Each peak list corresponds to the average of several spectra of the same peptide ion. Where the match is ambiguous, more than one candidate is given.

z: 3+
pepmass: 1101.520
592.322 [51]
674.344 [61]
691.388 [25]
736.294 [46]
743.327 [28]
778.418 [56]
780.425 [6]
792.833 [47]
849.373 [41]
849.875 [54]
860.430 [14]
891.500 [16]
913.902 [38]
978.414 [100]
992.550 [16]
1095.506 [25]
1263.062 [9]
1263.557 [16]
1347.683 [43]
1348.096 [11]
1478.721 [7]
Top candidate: NATEETHEMAVEELIEEPEETISVSSTGLK
ID confidence: 0.90
PTMs: none | Chemical formula: C138H224N34O57S | Theoretical neutral mass: 3301.5395 Da | Bonds covered: 10 of 29
Fragment assignments: y6 592.322; y13++ 674.344; y7 691.388; b13++ 736.294; y8 778.418; b14++ 792.833; b15++ 849.373; b15++ iso1 849.875; y9 891.500; b16++ 913.902; b17++ 978.414; y10 992.550; precursor-H2O+++ 1095.506; y13 1347.683

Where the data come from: Taxon: Zea mays. Fragmentation | CID.